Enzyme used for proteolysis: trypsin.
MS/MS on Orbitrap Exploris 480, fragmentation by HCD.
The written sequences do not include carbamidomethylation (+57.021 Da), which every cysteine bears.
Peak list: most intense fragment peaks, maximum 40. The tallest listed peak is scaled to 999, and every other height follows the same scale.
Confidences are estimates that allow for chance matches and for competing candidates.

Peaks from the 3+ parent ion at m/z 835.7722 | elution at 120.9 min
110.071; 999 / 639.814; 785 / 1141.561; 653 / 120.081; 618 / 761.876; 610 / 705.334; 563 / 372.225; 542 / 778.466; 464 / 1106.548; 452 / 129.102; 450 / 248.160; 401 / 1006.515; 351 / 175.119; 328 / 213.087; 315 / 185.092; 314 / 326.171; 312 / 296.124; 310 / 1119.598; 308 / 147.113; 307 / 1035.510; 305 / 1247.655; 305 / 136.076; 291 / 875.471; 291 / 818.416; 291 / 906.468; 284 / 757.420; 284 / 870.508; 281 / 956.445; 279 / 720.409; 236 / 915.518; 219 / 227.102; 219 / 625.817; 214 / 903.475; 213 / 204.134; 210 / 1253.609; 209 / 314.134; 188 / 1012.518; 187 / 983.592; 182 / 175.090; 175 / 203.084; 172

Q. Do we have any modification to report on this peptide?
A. Nope.

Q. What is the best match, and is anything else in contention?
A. LARDEGWLAEHMLILGITNPAGK
Match probability: 0.90
Lower-ranked matches: n/a

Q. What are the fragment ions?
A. 147.11 y1+ | 204.13 y2+ | 372.23 y4+ | 757.42 y8+ | 870.51 y9+ | 983.59 y10+ | 1012.52 b9+ | 1141.56 b10+ | 639.81 b11++ | 705.33 b12++ | 761.88 b13++ | 818.42 b14++ | 903.48 b16++ | 129.10 y1-H2O+ | 110.07 imm(H)

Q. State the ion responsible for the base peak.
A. Peak m/z 110.071 -> imm(H): the immonium ion of histidine.

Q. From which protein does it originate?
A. Phosphoenolpyruvate carboxykinase [GTP], mitochondrial (Pck2, Q8BH04), residues 272 to 294.

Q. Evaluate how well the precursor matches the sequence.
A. The calculated value is m/z 835.7809, and the resulting error is -10.4 ppm.